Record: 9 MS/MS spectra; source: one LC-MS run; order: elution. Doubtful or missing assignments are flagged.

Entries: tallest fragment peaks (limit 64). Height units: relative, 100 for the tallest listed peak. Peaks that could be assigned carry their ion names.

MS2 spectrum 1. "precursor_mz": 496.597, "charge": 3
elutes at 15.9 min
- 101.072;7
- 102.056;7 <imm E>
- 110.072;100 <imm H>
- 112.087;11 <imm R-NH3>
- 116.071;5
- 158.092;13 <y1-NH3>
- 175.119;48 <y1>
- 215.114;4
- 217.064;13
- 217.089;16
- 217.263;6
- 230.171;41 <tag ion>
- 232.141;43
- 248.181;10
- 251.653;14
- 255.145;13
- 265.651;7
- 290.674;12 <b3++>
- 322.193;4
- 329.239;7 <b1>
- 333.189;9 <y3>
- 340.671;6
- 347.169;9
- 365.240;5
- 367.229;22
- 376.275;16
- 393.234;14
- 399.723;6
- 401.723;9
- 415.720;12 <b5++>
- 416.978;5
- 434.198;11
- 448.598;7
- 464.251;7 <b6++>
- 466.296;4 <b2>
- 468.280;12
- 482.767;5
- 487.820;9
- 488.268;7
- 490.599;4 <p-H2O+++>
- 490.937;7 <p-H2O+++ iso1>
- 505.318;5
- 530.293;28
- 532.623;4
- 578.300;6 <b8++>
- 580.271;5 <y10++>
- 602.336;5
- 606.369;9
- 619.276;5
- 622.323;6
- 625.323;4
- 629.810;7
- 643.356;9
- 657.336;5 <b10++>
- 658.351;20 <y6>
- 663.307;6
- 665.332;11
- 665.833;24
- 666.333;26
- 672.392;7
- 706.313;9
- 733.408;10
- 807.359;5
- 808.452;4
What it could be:
#1 (+229.16)-VHNVEPVESAR and a sodium ion in place of a proton (+21.982 Da), position not fixed by the fragments (confidence 90%)

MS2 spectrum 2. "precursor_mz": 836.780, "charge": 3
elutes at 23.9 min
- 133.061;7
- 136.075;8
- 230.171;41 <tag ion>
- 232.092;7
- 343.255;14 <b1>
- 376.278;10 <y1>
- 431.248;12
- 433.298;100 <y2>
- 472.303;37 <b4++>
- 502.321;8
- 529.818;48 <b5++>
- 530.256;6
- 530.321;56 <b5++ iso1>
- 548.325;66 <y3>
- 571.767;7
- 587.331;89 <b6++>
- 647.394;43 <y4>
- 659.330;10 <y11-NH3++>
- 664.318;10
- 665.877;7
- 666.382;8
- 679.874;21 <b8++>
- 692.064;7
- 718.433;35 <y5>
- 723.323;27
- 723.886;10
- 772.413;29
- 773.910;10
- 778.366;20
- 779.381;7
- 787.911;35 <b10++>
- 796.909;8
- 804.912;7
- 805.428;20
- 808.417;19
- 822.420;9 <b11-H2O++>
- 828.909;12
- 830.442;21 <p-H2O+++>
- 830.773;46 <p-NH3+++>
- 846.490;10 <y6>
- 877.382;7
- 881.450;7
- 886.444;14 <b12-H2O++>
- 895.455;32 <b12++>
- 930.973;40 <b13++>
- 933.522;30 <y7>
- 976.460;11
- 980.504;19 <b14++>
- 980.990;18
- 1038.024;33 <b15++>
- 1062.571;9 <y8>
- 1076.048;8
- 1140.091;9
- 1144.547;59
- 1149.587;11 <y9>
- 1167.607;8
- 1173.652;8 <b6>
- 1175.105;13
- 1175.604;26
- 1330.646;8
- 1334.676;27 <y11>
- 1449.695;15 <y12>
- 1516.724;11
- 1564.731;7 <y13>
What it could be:
#1 (+229.16)-IQK(+229.16)DDDGQSESQAVN(+0.98)GK(+229.16) as its M+1 isotope (confidence 90%)
Mods: a TMT 6/10/11-plex tag on the N-terminus, a TMT 6/10/11-plex tag on K3, deamidation on N15 and a TMT 6/10/11-plex tag on K17; Stretches of unproven order: Q2-D4, G7-Q8

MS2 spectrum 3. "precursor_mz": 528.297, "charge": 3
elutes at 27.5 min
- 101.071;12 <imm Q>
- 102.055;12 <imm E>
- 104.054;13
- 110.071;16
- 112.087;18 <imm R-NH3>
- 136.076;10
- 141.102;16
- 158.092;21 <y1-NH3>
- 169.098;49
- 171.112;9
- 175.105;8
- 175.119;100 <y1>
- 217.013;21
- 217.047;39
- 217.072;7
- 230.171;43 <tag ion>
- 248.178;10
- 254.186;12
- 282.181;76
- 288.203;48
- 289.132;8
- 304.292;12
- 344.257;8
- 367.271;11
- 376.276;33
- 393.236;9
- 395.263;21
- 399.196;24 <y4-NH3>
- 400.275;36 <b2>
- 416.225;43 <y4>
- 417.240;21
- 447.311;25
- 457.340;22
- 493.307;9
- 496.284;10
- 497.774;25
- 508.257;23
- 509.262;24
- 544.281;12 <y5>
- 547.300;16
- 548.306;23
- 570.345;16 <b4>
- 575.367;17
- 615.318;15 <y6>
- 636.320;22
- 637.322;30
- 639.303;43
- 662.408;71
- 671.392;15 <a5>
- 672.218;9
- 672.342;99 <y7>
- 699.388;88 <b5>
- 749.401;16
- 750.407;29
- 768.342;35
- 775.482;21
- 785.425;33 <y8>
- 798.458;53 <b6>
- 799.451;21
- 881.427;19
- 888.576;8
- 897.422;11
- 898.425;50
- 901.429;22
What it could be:
#1 (+229.16)-GIP(+15.99)GEVLGAQP(+15.99)GAR (confidence 75%)

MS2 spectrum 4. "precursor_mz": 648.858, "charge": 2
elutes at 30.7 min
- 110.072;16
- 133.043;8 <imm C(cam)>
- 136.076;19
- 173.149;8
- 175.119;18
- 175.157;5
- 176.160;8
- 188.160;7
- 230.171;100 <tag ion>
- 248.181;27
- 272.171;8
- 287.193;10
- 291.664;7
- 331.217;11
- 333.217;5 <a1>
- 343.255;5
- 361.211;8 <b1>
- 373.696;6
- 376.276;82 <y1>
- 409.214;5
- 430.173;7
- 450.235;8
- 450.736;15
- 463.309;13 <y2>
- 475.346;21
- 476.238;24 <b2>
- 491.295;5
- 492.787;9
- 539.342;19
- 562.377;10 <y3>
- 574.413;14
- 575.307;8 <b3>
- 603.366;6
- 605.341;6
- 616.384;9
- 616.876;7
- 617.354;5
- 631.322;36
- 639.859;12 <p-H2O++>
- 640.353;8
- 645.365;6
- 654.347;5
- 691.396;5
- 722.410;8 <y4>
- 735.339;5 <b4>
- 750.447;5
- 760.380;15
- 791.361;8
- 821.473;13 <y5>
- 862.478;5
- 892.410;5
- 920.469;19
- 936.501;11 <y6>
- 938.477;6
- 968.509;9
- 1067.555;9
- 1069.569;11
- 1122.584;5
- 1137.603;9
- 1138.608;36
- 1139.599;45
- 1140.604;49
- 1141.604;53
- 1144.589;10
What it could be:
#1 (+229.16)-MN(+0.98)VC(+57.02)VSK(+229.16) (confidence 99%)
Mods: a TMT 6/10/11-plex tag on the N-terminus, deamidation on N2, carbamidomethylation on C4 and a TMT 6/10/11-plex tag on K7; Stretches of unproven order: none

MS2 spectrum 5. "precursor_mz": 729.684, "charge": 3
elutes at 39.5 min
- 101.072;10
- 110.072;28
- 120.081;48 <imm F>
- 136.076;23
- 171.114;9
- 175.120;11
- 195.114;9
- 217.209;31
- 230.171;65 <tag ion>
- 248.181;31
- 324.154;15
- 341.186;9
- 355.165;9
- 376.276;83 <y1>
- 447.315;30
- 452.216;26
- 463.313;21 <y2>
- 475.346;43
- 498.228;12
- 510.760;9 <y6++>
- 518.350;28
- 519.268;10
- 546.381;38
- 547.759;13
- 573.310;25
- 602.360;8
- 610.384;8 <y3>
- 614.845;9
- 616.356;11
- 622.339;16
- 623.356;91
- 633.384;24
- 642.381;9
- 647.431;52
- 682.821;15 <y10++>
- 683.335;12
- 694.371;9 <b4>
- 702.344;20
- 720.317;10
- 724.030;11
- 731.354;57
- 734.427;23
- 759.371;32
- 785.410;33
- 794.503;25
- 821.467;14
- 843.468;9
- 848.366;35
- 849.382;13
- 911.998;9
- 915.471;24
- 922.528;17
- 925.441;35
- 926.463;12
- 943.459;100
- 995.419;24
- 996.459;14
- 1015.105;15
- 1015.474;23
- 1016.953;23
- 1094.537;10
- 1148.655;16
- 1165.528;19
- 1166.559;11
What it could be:
#1 (+229.16)-TSFEEGTGEC(+57.02)EVFSK(+229.16) and a sodium ion in place of a proton (+21.982 Da), position not fixed by the fragments (confidence 40%)

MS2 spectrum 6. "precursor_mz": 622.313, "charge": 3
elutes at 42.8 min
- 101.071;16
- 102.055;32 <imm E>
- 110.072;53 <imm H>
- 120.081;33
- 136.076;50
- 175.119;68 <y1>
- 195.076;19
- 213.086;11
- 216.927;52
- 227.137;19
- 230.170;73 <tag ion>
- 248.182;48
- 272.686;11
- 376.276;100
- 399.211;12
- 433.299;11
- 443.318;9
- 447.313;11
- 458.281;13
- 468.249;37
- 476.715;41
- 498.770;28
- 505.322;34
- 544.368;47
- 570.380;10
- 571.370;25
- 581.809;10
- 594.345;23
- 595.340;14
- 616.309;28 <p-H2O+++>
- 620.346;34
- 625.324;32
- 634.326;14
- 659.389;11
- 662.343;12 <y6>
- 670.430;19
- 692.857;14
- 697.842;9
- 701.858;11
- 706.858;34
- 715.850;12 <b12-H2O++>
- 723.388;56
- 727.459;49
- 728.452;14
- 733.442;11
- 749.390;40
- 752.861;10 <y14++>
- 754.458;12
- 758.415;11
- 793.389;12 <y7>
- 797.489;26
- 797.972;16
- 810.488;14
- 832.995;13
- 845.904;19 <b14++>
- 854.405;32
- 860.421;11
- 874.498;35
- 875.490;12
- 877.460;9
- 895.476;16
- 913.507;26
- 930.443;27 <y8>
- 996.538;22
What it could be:
#1 (+229.16)-MGPLGLDHMASSIER with a sodium ion in place of a proton (+21.982 Da); the site is not settled (confidence 40%)

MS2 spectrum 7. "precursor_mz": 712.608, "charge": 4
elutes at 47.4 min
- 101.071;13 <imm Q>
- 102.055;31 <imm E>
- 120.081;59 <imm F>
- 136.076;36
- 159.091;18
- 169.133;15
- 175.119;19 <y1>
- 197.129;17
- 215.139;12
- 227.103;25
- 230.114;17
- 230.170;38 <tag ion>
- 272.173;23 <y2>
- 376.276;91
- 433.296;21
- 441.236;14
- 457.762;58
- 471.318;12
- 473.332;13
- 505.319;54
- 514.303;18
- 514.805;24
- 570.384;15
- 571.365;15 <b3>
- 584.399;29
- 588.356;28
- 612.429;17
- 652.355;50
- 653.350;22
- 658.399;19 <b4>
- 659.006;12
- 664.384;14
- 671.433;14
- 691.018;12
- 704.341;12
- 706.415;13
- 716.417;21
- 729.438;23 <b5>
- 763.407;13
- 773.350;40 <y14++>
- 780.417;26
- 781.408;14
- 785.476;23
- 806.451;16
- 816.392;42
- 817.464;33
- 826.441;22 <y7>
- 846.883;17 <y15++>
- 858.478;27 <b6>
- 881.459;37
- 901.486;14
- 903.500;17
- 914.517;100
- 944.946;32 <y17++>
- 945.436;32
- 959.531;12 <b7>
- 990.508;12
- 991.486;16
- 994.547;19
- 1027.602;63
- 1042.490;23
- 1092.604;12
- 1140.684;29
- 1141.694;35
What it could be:
#1 (+229.16)-LDLSAETPVFPGNGDEQPLTENPR and a sodium ion in place of a proton (+21.982 Da), position not fixed by the fragments (confidence 40%)

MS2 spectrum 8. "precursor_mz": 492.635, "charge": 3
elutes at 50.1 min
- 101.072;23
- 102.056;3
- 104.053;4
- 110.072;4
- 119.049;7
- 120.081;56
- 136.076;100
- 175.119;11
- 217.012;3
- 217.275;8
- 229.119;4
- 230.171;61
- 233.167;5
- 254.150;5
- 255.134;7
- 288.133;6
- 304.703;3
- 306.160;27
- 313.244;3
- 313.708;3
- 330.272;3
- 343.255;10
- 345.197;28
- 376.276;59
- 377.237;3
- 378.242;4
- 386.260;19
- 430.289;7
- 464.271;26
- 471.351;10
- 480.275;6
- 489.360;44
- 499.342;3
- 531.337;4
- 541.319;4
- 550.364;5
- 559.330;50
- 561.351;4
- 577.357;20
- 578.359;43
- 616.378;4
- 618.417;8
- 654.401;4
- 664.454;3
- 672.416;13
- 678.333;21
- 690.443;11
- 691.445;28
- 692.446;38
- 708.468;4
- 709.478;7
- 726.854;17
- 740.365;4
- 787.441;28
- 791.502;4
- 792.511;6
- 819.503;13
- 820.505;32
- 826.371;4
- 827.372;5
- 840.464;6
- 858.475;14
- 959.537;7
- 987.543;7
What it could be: no confident match

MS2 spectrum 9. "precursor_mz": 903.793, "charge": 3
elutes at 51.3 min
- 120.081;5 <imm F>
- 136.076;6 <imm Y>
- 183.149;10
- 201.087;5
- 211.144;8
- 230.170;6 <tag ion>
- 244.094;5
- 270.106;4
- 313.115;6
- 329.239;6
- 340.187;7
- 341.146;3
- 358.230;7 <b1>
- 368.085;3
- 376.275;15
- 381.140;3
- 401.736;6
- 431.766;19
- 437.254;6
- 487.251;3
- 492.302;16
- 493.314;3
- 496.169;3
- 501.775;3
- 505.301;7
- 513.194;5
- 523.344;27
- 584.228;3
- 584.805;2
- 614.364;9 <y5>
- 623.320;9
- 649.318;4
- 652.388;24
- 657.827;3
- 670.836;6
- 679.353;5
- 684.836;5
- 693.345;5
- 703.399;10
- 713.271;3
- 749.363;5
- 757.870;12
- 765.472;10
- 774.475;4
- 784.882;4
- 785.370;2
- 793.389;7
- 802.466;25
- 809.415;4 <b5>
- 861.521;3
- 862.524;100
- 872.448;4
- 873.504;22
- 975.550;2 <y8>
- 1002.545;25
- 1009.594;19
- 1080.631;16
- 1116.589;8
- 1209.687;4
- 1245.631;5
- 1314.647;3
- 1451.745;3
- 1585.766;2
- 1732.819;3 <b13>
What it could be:
#1 (+229.16)-QPPPC(+57.02)YLTAWDSSTFLPLQTR as its M+2 isotope (confidence 30%)

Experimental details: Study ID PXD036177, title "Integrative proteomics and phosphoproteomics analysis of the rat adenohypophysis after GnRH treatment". organism=Rattus norvegicus. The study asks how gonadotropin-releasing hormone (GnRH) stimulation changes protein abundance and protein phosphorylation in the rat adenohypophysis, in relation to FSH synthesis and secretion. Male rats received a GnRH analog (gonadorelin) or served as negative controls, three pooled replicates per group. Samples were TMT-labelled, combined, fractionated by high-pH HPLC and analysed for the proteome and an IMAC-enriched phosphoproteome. Conditions of this sample: material: adenohypophysis; multiplexed conditions: negative control and GnRH (gonadorelin) treated. enzyme=trypsin. These are HCD spectra acquired on Q Exactive HF.